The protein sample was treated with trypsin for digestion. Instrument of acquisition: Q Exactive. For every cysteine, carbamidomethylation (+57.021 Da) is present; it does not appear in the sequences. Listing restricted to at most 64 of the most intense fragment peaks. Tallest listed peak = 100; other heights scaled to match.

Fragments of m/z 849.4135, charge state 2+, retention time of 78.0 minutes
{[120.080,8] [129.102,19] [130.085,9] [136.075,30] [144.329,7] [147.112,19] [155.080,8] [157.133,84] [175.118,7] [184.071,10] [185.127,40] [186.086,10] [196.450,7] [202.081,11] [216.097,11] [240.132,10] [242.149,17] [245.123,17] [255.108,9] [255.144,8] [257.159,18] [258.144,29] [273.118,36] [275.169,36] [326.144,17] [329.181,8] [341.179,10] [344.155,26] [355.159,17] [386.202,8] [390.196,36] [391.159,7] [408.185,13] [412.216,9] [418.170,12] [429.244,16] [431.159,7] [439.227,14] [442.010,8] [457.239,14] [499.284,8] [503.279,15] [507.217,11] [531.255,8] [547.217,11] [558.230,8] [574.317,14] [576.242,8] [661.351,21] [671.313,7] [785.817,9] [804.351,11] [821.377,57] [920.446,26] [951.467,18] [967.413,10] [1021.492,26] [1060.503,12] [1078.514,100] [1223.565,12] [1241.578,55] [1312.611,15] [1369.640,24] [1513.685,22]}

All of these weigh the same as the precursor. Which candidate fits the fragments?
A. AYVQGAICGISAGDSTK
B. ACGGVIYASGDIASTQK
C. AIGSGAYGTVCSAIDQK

Result: C, AIGSGAYGTVCSAIDQK. Matched b and y ions by option: 2 for A, 2 for B and 19 for C.

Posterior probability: 99%
Fragment matches:
  129.102 y1-H2O
  130.085 y1-NH3
  136.075 immonium Y
  147.112 y1
  157.133 a2
  184.071 internal GSG-H2O
  185.127 b2
  202.081 internal GSG
  216.097 internal SGA
  242.149 b3
  257.159 y2-H2O
  258.144 y2-NH3
  273.118 internal GSGA
  275.169 y2
  329.181 b4
  386.202 b5
  390.196 y3
  418.170 internal GTVC
  429.244 a6
  439.227 b6-H2O
  457.239 b6
  503.279 y4
  574.317 y5
  661.351 y6
  804.351 y7-NH3
  821.377 y7
  920.446 y8
  1021.492 y9
  1060.503 y10-H2O
  1078.514 y10
  1223.565 y11-H2O
  1241.578 y11
  1312.611 y12
  1369.640 y13
  1513.685 y15